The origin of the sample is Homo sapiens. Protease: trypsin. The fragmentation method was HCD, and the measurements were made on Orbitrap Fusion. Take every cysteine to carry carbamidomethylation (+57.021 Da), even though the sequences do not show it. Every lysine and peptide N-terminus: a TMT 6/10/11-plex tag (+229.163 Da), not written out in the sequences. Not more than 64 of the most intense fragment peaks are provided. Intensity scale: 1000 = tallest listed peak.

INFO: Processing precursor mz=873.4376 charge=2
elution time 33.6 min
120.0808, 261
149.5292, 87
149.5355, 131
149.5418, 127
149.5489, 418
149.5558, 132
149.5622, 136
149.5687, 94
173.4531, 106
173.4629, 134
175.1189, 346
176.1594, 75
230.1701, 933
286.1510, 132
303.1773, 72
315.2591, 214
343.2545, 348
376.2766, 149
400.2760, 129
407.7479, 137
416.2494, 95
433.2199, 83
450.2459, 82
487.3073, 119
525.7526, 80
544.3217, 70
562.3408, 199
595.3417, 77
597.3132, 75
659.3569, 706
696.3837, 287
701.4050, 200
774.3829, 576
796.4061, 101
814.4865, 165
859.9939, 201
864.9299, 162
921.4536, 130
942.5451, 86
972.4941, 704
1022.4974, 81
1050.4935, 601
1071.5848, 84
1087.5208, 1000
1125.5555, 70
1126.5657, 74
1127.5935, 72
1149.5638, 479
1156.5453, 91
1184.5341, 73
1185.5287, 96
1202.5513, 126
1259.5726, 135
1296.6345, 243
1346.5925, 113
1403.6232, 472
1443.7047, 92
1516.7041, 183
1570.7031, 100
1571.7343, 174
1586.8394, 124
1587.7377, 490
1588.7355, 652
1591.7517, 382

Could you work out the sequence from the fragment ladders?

Precursor (2+) at m/z 873.4376: neutral mass 1744.861 Da.

From the C-terminus, the y series, with water plus one proton (19.018) as its origin:
y1 175.1189: +156.1011 = R
y2 303.1773: +128.0584 = Q
y3 450.2459: +147.0686 = F
y4 597.3132: +147.0673 = F
y5 696.3837: +99.0705 = V
y7 972.4941: +276.1104 = a gap that could be E + F
y8 1087.5208: +115.0267 = D
y9 1202.5513: +115.0305 = maybe D
y10 1259.5726: +57.0213 = G
y11 1346.5925: +87.0199 = S
y12 1403.6232: +57.0307 = G
MH+ - last y ion: 342.24 = L/I with the terminal +229.16

Series: b; read from: N-terminus; start: a proton (1.007):
b1 343.2545: +342.2472 = L/I with the terminal +229.16
b2 400.2760: +57.0215 = G
b3 487.3073: +87.0313 = S
b5 659.3569: +172.0496 = a gap that could be D + G
b6 774.3829: +115.0260 = D
b7 921.4536: +147.0707 = F
b8 1050.4935: +129.0399 = E
b9 1149.5638: +99.0703 = V
b10 1296.6345: +147.0707 = F
b11 1443.7047: +147.0702 = F
Last b -> MH+ - H2O (whole peptide): 284.15 = a gap that could be Q + R

Sequence with mass gaps: LGSG[gap 115.0305]DFEVFFQR. Leu and Ile weigh the same, so both are written L.

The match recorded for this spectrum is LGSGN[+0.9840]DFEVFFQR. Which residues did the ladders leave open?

115.0305 = N[+0.9840] (calculated 115.027)
Total: 1744.862 Da calculated, 1744.861 Da from the precursor.

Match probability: 99%
Peak identities:
120.08 → imm F
175.12 → y1
230.17 → whole tag
286.15 → y2-NH3
303.18 → y2
315.26 → a1
343.25 → b1
400.28 → b2
433.22 → y3-NH3
450.25 → y3
487.31 → b3
597.31 → y4
659.36 → b5
696.38 → y5
774.38 → b6
864.93 → precursor-NH3²⁺
921.45 → b7
972.49 → y7
1022.50 → a8
1050.49 → b8
1087.52 → y8
1149.56 → b9
1184.53 → y9-H2O
1185.53 → y9-NH3
1202.55 → y9
1259.57 → y10
1296.63 → b10
1346.59 → y11
1403.62 → y12
1443.70 → b11